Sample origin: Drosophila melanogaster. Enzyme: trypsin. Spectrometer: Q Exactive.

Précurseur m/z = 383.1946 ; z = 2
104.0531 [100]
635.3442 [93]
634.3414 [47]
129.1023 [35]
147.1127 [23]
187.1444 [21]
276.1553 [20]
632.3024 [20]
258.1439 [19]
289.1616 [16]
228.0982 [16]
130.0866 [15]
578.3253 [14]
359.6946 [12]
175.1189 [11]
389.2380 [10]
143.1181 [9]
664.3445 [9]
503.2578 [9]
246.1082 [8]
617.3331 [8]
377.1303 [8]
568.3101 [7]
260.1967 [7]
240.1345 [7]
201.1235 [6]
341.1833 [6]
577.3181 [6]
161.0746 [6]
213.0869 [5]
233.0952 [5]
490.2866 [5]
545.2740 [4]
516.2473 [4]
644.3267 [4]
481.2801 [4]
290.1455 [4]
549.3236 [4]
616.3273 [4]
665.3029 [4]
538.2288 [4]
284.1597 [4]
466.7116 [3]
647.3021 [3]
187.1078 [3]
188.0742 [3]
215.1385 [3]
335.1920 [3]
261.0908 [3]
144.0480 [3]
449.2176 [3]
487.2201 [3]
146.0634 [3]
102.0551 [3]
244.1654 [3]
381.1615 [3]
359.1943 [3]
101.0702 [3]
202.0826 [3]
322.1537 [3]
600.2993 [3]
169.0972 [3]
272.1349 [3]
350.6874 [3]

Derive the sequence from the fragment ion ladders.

The neutral mass of the precursor (m/z 383.1946, 2+) is 764.375 Da.

Stepping through the y ions from the C-terminus, beginning from water plus a proton (19.018):
y1 147.1127: +128.0949 = K
y2 276.1553: +129.0426 = E
y3 389.2380: +113.0827 = L/I
y4 490.2866: +101.0486 = T
y5 577.3181: +87.0315 = S
y6 634.3414: +57.0233 = G
Final y -> MH+: 131.04 = M

The matched sequence, MGSTIEK, has a theoretical mass of 764.374 Da. The masses do not tell L from I, so that choice is not read from the ladders.

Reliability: almost certain, 99%
Interpreted peaks:
- 104.0531: immonium M
- 634.3414: y6
- 129.1023: y1-H2O
- 147.1127: y1
- 276.1553: y2
- 258.1439: y2-H2O
- 289.1616: y5^2
- 228.0982: int GST-H2O
- 130.0866: y1-NH3
- 389.2380: y3
- 246.1082: int GST
- 577.3181: y5
- 161.0746: a2
- 490.2866: y4
- 616.3273: y6-H2O
- 102.0551: immonium E
- 359.1943: int GSTI